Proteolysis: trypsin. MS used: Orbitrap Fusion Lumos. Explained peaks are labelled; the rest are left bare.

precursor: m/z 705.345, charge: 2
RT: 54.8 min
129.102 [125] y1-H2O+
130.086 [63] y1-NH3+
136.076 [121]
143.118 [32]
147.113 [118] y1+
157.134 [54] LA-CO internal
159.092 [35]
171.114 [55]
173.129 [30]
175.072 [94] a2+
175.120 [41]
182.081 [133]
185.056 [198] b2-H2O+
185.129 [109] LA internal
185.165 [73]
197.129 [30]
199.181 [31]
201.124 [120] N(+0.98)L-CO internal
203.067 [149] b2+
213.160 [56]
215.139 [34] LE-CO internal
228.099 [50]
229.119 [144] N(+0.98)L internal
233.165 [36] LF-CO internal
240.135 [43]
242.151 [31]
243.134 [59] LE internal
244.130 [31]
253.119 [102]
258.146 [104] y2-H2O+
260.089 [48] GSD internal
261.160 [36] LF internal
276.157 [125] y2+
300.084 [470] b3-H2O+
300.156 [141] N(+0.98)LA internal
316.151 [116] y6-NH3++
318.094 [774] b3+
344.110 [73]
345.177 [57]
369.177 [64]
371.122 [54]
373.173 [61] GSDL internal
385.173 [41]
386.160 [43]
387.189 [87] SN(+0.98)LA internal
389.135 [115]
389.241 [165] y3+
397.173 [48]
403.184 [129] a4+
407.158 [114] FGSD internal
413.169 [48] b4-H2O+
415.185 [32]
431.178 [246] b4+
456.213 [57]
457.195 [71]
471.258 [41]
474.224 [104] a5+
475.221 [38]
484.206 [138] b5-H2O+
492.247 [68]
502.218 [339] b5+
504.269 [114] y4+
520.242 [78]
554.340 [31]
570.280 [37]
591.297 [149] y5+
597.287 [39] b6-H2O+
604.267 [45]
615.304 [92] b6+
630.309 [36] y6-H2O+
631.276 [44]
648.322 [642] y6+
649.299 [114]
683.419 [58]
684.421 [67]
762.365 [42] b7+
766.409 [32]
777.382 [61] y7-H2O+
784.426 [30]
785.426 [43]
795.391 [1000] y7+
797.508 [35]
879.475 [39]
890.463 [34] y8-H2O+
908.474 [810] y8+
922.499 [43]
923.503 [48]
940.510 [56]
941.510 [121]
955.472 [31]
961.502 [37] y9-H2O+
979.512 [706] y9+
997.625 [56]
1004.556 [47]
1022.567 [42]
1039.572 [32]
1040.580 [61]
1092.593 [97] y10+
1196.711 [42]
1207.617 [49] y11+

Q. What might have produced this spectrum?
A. DSN(+0.98)LALFGSDLEK, probability 0.99

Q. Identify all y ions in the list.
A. y1, y2, y3, y4, y5, y6, y7, y8, y9, y10 and y11.

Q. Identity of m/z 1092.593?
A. The signal at m/z 1092.593 is annotated y10+: the last 10 residues (LALFGSDLEK), charge 1+.

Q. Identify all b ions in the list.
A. b2, b3, b4, b5, b6 and b7.